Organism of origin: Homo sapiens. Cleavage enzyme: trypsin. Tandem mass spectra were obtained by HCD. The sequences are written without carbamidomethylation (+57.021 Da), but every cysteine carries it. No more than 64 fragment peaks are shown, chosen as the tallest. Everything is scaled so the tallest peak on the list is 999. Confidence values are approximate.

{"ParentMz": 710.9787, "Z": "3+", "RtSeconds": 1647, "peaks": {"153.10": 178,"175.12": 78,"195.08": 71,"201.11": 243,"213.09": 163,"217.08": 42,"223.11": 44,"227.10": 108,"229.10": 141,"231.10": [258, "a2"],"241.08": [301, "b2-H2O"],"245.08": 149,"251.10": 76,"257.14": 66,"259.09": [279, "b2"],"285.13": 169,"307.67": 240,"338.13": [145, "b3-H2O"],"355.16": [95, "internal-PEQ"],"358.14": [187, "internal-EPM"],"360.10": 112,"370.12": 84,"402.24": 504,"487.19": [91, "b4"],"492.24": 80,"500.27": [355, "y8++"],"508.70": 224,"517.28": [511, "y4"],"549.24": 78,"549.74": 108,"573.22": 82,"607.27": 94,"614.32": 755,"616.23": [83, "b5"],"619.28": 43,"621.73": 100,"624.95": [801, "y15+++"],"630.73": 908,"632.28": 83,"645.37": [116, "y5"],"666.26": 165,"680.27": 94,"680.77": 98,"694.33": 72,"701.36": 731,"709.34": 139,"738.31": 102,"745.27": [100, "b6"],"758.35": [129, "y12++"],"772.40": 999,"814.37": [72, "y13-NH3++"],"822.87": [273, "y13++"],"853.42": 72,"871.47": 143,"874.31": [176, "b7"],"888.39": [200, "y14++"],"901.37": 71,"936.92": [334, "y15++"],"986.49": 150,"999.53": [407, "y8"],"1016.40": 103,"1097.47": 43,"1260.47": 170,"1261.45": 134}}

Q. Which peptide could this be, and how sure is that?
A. EEPMEEEEEPEQKPCLK
Assignment confidence: confident, 99%
Next best: -
Another precursor seems to contribute: HFKDEDEDEDVASPDGLGR [z=3] - y1 175.12, b2 285.13, y4 402.24, y6 614.32, y7 701.36, y8 772.40, b7 901.37, y10 986.49, b8 1016.40